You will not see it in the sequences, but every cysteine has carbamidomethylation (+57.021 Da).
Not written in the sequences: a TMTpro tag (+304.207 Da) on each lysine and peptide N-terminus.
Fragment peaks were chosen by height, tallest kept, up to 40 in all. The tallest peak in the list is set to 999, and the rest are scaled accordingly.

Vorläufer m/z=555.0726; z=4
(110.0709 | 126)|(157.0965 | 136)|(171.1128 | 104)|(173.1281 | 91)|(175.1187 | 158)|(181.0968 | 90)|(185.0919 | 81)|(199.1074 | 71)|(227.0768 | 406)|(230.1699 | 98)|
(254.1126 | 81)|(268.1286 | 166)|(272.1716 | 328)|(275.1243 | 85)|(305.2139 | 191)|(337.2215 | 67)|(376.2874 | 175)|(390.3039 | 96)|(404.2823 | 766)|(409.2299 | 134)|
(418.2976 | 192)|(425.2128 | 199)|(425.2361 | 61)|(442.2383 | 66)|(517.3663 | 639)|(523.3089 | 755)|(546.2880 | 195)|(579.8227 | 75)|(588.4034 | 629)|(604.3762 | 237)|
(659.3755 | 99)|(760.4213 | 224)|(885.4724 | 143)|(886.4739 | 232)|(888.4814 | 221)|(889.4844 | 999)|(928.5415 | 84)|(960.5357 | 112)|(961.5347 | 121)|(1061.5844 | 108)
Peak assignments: [(404.2823, "b1"), (517.3663, "b2"), (588.4034, "b3"), (272.1716, "y2"), (760.4213, "y6"), (546.2880, "y4"), (305.2139, "whole tag"), (376.2874, "a1"), (175.1187, "y1"), (157.0965, "internal-PS-CO"), (409.2299, "y3"), (110.0709, "imm(H)"), (961.5347, "y8 13C"), (960.5357, "y8"), (1061.5844, "y9"), (171.1128, "internal-PT-CO"), (659.3755, "y5"), (181.0968, "internal-PT-H2O"), (275.1243, "internal-HH"), (928.5415, "b7-H2O"), (185.0919, "internal-PS"), (579.8227, "y10^2"), (199.1074, "internal-PT")]
Top candidate: VIAPSSSLPTSLTIHHPR
Confidence: near certain, 99%
Chemical formula: C93[13C]7H166N26[15N]2O28
Backbone bonds with an ion: 12 of 17
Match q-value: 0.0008
Protein match: Desmoglein-1 (DSG1, Q02413)
Location: 898-915
Organism: Homo sapiens
Precursor neutral mass: 2216.261 Da
Residues whose order the peaks leave open: P4-L8, S11-L12

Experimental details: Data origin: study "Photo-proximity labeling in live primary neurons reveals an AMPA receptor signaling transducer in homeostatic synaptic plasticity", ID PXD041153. The specimen is from Rattus norvegicus. Conditions of this sample: material: primary neurons. Proteins were subjected to digestion with trypsin. Which instrument? Orbitrap Exploris 480. The peak lists were processed by MaxQuant, which moves fragments of known charge to their 1+ m/z.